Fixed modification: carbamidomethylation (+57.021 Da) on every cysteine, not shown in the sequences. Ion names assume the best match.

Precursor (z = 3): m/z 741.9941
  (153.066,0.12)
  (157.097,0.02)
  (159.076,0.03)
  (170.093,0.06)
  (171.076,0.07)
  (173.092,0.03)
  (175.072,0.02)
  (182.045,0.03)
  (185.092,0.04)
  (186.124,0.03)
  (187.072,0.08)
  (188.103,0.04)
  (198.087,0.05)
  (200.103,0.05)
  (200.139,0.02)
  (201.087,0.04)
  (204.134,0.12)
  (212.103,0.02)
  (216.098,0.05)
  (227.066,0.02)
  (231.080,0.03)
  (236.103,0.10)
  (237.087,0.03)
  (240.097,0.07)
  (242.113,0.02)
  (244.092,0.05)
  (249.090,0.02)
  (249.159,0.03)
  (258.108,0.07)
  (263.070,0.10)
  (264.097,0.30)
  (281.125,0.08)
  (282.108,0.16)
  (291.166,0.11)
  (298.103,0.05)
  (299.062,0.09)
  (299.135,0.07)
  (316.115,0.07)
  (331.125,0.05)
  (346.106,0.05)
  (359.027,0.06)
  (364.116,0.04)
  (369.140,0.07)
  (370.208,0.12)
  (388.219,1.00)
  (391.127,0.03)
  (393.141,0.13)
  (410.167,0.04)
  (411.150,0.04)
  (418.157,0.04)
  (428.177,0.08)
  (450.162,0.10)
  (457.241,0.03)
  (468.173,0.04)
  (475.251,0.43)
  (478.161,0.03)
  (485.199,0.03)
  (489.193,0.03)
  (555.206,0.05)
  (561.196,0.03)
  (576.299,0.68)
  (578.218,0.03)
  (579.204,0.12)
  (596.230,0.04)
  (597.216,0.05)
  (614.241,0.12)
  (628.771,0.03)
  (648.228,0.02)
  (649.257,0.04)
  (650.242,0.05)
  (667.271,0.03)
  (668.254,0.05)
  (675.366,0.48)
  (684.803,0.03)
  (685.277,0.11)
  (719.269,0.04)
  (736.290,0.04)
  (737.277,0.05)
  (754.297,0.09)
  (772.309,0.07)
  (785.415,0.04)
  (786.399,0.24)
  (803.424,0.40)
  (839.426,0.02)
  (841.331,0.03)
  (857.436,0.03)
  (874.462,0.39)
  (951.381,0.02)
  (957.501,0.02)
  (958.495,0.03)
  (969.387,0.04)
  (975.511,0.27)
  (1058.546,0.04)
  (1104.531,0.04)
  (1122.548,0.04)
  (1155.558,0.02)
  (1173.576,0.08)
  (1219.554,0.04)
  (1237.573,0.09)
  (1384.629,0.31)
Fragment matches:
m/z 204.13: y2
m/z 291.17: y3
m/z 388.22: y4
m/z 475.25: y5
m/z 576.30: y6
m/z 675.37: y7
m/z 803.42: y8
m/z 874.46: y9
m/z 975.51: y10
m/z 1122.55: y11
m/z 1237.57: y12
m/z 171.08: b1
m/z 299.14: b2
m/z 428.18: b3
m/z 485.20: b4
m/z 614.24: b5
m/z 685.28: b6
m/z 772.31: b7
m/z 186.12: y2-H2O
m/z 370.21: y4-H2O
m/z 457.24: y5-H2O
m/z 785.42: y8-H2O
m/z 786.40: y8-NH3
m/z 857.44: y9-NH3
m/z 957.50: y10-H2O
m/z 1058.55: y11-CH4SO
m/z 1104.53: y11-H2O
m/z 1173.58: y12-CH4SO
m/z 1219.55: y12-H2O
m/z 281.13: b2-H2O
m/z 282.11: b2-NH3
m/z 410.17: b3-H2O
m/z 411.15: b3-NH3
m/z 468.17: b4-NH3
m/z 596.23: b5-H2O
m/z 597.22: b5-NH3
m/z 667.27: b6-H2O
m/z 668.25: b6-NH3
m/z 754.30: b7-H2O
m/z 841.33: b8-H2O
m/z 969.39: b9-H2O
m/z 157.10: internal-SP-CO
m/z 159.08: internal-AS
m/z 173.09: internal-TA
m/z 175.07: internal-SS
m/z 185.09: internal-SP
m/z 187.07: internal-EG
m/z 188.10: internal-SQ-CO
m/z 198.09: internal-SQ-H2O
m/z 200.10: internal-AQ
m/z 201.09: internal-EA
m/z 216.10: internal-SQ
m/z 231.08: internal-M[+15.9949]T-H2O
m/z 240.10: internal-QE-H2O
m/z 242.11: internal-PSG
m/z 244.09: internal-QD
m/z 249.09: internal-M[+15.9949]T
m/z 258.11: internal-QE
m/z 263.07: internal-DM[+15.9949]
m/z 298.10: internal-EGE-H2O
m/z 316.12: internal-EGE
m/z 331.13: internal-SQD
m/z 346.11: internal-DM[+15.9949]T-H2O
m/z 364.12: internal-DM[+15.9949]T
m/z 391.13: internal-QDM[+15.9949]
m/z 418.16: internal-SSQD
m/z 478.16: internal-SQDM[+15.9949]
Candidate peptides: {"[+42.0106]-QQEGEASSQDM[+15.9949]TAQVTSPSGK": "favoured, 70%", "other": "outside chance, 30%"}

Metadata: Species in the dataset: Homo sapiens and Mus musculus. Pull-down study testing whether FILIP1 and other myotube proteins bind differently to two filamin C (FLNc) fragments. His-tagged FLNc domains 1-3 and domains 18-21 on Ni-NTA beads were used as bait in lysates of differentiated mouse C2 myotubes, with empty beads as control; one gel band per lane was analysed. Conditions of this sample: strain: C2 myotubes; material: myotube lysate pull-down eluate (gel band). Enzyme used for proteolysis: trypsin. The experiment used Q Exactive as its mass spectrometer. Fragment peaks have been charge-reduced to 1+ wherever their charge could be determined.